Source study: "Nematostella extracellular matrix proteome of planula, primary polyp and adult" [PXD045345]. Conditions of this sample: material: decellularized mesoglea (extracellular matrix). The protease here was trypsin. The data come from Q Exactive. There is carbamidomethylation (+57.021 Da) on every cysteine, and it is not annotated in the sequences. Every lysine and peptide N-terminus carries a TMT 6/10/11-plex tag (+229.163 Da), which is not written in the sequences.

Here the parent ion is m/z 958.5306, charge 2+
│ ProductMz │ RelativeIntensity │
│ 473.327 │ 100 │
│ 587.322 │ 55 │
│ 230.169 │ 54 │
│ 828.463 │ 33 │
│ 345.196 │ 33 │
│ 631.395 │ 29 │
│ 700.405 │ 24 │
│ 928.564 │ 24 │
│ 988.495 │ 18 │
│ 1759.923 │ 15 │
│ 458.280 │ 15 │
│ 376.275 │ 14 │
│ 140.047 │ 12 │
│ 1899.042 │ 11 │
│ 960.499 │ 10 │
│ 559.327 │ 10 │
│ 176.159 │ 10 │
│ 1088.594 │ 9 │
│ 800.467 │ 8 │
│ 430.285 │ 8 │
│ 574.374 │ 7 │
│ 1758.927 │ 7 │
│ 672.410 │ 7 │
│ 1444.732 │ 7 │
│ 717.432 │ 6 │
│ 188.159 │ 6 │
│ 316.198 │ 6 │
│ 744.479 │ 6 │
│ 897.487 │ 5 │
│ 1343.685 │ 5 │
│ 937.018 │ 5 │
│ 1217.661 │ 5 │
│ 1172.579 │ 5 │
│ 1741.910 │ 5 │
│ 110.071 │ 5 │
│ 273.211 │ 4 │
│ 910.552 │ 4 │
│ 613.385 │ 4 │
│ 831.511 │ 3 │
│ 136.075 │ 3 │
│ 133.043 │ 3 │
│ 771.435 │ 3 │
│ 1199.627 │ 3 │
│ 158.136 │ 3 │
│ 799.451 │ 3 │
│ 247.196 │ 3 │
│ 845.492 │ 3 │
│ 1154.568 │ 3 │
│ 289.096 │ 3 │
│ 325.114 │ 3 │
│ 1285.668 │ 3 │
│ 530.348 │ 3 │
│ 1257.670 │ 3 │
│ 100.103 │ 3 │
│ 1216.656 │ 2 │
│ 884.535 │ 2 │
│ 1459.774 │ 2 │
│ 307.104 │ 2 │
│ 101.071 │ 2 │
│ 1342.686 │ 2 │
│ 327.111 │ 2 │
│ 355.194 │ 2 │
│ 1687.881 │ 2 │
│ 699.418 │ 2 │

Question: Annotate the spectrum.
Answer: 101.071 (immonium Q), 133.043 (immonium C(cam)), 230.169 (intact tag), 289.096 (internal QC), 345.196 (b1), 355.194 (internal PSIG), 376.275 (y1), 430.285 (a2), 458.280 (b2), 473.327 (y2), 559.327 (a3), 574.374 (y3), 587.322 (b3), 613.385 (y4-H2O), 631.395 (y4), 672.410 (a4), 700.405 (b4), 744.479 (y5), 800.467 (a5), 828.463 (b5), 831.511 (y6), 910.552 (y7-H2O), 928.564 (y7), 960.499 (a6), 988.495 (b6), 1088.594 (y8), 1154.568 (b8-H2O), 1172.579 (b8), 1199.627 (y9-NH3), 1216.656 (y9), 1257.670 (a9), 1285.668 (b9), 1342.686 (b10)

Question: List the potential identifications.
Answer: DLELQCPSIGTPK
Chance of being right: 99%